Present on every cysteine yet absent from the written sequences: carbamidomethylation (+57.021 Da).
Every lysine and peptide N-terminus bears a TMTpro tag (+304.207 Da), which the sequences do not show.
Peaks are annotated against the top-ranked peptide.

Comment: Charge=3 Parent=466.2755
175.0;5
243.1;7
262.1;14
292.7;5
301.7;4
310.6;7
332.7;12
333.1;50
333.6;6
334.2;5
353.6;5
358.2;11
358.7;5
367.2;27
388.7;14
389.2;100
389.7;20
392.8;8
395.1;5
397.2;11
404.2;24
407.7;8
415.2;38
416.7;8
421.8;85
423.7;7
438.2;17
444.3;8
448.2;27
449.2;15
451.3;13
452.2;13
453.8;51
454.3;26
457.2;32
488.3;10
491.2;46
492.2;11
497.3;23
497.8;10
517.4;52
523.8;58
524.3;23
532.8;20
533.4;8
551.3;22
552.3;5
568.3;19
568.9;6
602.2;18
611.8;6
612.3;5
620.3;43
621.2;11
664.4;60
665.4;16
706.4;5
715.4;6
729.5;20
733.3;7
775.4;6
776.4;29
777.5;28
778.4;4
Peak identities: [(175.0, "y1"), (262.1, "y2"), (301.7, "y6-H2O(2+)"), (310.6, "y6(2+)"), (333.1, "y3"), (367.2, "y7(2+)"), (404.2, "y4"), (423.7, "y8(2+)"), (452.2, "b1"), (453.8, "b5(2+)"), (488.3, "b6-H2O(2+)"), (491.2, "y5"), (492.2, "y5+i"), (497.3, "b6(2+)"), (523.8, "b7-H2O(2+)"), (532.8, "b7(2+)"), (551.3, "b2"), (552.3, "b2+i"), (568.3, "b8(2+)"), (611.8, "b9(2+)"), (620.3, "y6"), (621.2, "y6+i"), (664.4, "b3"), (665.4, "b3+i"), (733.3, "y7")]
Best candidate: FVLLESAASR (0.99)
Modified residues: only the fixed ones
Molecular formula: C57[13C]7H106N14[15N]2O18
Precursor error: +0.0 ppm
Explained intensity: 44%
Backbone bonds with an ion: 9 of 9
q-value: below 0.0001
Source protein: Bifunctional F420 biosynthesis protein FbiB (fbiB, A0A291Q8U7)
Protein positions: 282-291
Protein's organism: Streptomyces formicae
Observed mass: 1395.805 Da
Order not shown by the fragments: none

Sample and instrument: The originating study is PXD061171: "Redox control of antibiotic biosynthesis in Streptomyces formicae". Sample species: Streptomyces formicae. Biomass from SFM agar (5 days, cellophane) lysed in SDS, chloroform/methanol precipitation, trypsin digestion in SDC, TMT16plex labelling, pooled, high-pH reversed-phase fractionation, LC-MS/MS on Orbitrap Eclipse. Sample conditions: material: whole-cell biomass; medium: SFM agar; time: 5 days growth. The proteins were cleaved with trypsin. The measurements used Orbitrap Eclipse as the mass spectrometer and CID for fragmentation. Low-resolution MS/MS; allow 0.5 m/z on fragment masses.